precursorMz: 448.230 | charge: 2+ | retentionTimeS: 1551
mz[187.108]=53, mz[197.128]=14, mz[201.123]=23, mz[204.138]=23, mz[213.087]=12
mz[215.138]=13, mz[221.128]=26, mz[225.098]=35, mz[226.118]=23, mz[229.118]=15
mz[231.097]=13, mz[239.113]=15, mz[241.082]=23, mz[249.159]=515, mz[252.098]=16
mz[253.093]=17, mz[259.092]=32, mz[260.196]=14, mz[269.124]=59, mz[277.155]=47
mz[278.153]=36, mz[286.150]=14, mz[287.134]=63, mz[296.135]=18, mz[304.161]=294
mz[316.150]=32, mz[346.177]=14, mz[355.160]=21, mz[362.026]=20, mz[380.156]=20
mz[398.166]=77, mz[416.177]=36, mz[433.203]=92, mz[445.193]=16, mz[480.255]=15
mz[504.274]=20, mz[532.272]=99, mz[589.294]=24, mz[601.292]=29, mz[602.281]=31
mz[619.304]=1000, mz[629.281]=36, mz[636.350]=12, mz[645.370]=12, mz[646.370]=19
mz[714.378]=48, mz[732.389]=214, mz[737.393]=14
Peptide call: YLSVEER (firm)
Mods: none | Formula: C39H62N10O14 | Calculated mass: 894.4447 Da | Intensity explained: 82% | Backbone bonds with an ion: 5 of 6 | Organism: Leishmania mexicana | Neutral mass: 894.445 Da
Matched peaks: {"int(SV)": 187.108, "int(LS)": 201.123, "int(VE)": 229.118, "int(EE-CO)": 231.097, "int(EE-H2O)": 241.082, "a2": 249.159, "int(EE)": 259.092, "b2": 277.155, "y2-H2O": 286.150, "y2-NH3": 287.134, "y2": 304.161, "int(SVE)": 316.150, "b3-H2O": 346.177, "y3-NH3": 416.177, "y3": 433.203, "int(SVEE)": 445.193, "y4": 532.272, "y5-H2O": 601.292, "y5-NH3": 602.281, "y5": 619.304, "y6-H2O": 714.378, "y6": 732.389}

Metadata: The sample was sourced from Leishmania mexicana MHOM/GT/2001/U1103. Sample conditions: strain: MHOM/GT/2001/U1103 Cas9 T7; material: flagellar skeletons (axonemes) of promastigotes; genotype: parental (Cas9 T7); extract: detergent- and salt-insoluble flagellar skeleton fraction. enzyme=trypsin. The spectra come from Q Exactive, and fragmentation was by HCD.